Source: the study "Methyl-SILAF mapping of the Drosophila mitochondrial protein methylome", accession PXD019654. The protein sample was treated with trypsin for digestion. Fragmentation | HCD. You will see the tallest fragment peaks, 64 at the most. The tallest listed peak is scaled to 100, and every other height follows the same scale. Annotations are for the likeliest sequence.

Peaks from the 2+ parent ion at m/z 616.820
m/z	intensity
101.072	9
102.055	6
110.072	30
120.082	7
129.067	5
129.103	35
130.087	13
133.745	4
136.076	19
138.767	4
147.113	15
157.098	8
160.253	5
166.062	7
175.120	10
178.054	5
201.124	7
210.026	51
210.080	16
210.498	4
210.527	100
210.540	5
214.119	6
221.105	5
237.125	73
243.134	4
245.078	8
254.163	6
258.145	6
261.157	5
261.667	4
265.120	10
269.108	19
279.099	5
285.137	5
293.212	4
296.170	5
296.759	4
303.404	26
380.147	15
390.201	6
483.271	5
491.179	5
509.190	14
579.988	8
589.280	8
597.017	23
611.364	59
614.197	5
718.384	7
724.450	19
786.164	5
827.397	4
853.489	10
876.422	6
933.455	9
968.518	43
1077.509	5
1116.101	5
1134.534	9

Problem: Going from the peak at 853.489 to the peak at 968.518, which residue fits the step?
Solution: The spacing comes out at 115.029. That corresponds to aspartate (D), residue mass 115.027.

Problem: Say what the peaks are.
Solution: 147.113 y1, 261.157 y2, 611.364 y5, 724.450 y6, 853.489 y7, 968.518 y8, 265.120 b2, 380.147 b3, 509.190 b4, 129.103 y1-H2O, 130.087 y1-NH3, 491.179 b4-H2O, 237.125 a2, 102.055 immonium E, 136.076 immonium Y

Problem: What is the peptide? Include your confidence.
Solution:
  TYDEIPRPNK | near certain

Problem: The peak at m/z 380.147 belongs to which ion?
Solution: The ion observed at m/z 380.147 is b3. It represents the first 3 residues (TYD), charge 1+.

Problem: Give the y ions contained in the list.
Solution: y1, y2, y5, y6, y7 and y8.